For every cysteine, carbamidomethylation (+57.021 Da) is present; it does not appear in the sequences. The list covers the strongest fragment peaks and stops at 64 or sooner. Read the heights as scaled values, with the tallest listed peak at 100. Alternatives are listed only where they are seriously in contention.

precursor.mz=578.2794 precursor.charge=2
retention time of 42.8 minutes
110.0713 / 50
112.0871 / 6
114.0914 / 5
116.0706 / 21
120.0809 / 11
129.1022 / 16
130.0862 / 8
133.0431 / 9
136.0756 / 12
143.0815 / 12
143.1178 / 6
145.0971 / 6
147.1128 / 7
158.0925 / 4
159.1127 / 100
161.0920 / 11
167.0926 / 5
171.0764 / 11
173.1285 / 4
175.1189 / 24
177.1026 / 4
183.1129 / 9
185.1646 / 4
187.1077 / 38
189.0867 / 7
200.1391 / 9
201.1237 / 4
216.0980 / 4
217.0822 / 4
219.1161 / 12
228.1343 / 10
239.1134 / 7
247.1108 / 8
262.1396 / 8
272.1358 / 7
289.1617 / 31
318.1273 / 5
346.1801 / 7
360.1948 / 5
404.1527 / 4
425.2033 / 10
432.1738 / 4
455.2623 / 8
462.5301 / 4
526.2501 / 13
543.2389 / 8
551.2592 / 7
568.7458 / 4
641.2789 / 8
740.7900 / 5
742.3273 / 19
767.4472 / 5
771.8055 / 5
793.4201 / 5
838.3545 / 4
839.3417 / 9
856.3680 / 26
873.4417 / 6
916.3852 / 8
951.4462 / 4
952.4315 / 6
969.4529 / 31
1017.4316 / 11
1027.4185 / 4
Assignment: SVLNTDTYDK
Assignment confidence: high
Chemical formula: C49H78N12O20 | Theoretical neutral mass: 1154.5455 Da | Backbone bonds with an ion: 8 of 9 | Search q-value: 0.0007 | Protein match: Rod cGMP-specific 3',5'-cyclic phosphodiesterase subunit beta (PDE6B, P23439) | Precursor neutral mass: 1154.544 Da | Stretches of unproven order: S1-V2
Assigned peaks:
110.0713 / 50 [n/a]
112.0871 / 6 [n/a]
114.0914 / 5 [n/a]
116.0706 / 21 [n/a]
120.0809 / 11 [n/a]
129.1022 / 16 [y1-H2O]
130.0862 / 8 [y1-NH3]
133.0431 / 9 [n/a]
136.0756 / 12 [Y immonium]
143.0815 / 12 [n/a]
143.1178 / 6 [n/a]
145.0971 / 6 [n/a]
147.1128 / 7 [y1]
158.0925 / 4 [n/a]
159.1127 / 100 [a2]
161.0920 / 11 [n/a]
167.0926 / 5 [n/a]
171.0764 / 11 [n/a]
173.1285 / 4 [n/a]
175.1189 / 24 [n/a]
177.1026 / 4 [n/a]
183.1129 / 9 [n/a]
185.1646 / 4 [n/a]
187.1077 / 38 [b2]
189.0867 / 7 [TD-CO internal]
200.1391 / 9 [LN-CO internal]
201.1237 / 4 [n/a]
216.0980 / 4 [NT internal]
217.0822 / 4 [TD internal]
219.1161 / 12 [n/a]
228.1343 / 10 [LN internal]
239.1134 / 7 [n/a]
247.1108 / 8 [n/a]
262.1396 / 8 [y2]
272.1358 / 7 [n/a]
289.1617 / 31 [n/a]
318.1273 / 5 [TDT internal]
346.1801 / 7 [n/a]
360.1948 / 5 [n/a]
404.1527 / 4 [n/a]
425.2033 / 10 [y3]
432.1738 / 4 [NTDT internal]
455.2623 / 8 [n/a]
462.5301 / 4 [n/a]
526.2501 / 13 [y4]
543.2389 / 8 [n/a]
551.2592 / 7 [n/a]
568.7458 / 4 [n/a]
641.2789 / 8 [y5]
740.7900 / 5 [n/a]
742.3273 / 19 [y6]
767.4472 / 5 [n/a]
771.8055 / 5 [n/a]
793.4201 / 5 [n/a]
838.3545 / 4 [y7-H2O]
839.3417 / 9 [y7-NH3]
856.3680 / 26 [y7]
873.4417 / 6 [n/a]
916.3852 / 8 [n/a]
951.4462 / 4 [y8-H2O]
952.4315 / 6 [y8-NH3]
969.4529 / 31 [y8]
1017.4316 / 11 [n/a]
1027.4185 / 4 [n/a]

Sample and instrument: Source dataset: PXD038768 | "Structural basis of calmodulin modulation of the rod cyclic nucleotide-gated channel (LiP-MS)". Sample species: Bos taurus. Conditions of this sample: material: rod outer segment membranes. The digest was prepared with trypsin. Tandem mass spectra were obtained on Orbitrap Exploris 480 by means of HCD fragmentation.